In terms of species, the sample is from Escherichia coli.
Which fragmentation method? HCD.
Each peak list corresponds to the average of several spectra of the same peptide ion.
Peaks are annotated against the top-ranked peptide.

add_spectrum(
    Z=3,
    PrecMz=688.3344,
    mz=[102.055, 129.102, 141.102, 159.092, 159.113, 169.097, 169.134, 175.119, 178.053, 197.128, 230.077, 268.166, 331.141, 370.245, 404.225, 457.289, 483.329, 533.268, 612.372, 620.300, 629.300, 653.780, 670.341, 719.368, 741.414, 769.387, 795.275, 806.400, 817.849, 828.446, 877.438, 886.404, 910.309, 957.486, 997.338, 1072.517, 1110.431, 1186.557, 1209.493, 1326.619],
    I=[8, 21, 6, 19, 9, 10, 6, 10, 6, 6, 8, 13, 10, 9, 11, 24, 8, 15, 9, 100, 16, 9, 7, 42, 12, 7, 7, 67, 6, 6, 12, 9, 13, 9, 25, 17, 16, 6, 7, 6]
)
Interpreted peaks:
y5 620.300
y7 806.400
y6 719.368
b9 1072.517
b11²⁺ 629.300
y4 533.268
y8 877.438
b6 741.414
y3 404.225
y1 175.119
b8 957.486
b5 612.372
b3 370.245
internal-DN 230.077
b4 483.329
immonium E 102.055
b10 1186.557
b12-H2O 1326.619
b7 828.446
Candidate: KIQLEESEDNASVSEQTR
Certainty: near certain
Modified residues: none | Formula: C83H139N25O36 | Monoisotopic mass: 2061.9815 Da | Matched intensity: 61% | Source protein: Probable outer membrane usher protein EcpC (ecpC, P77802) | Residues: 90-107 | Organism: Escherichia coli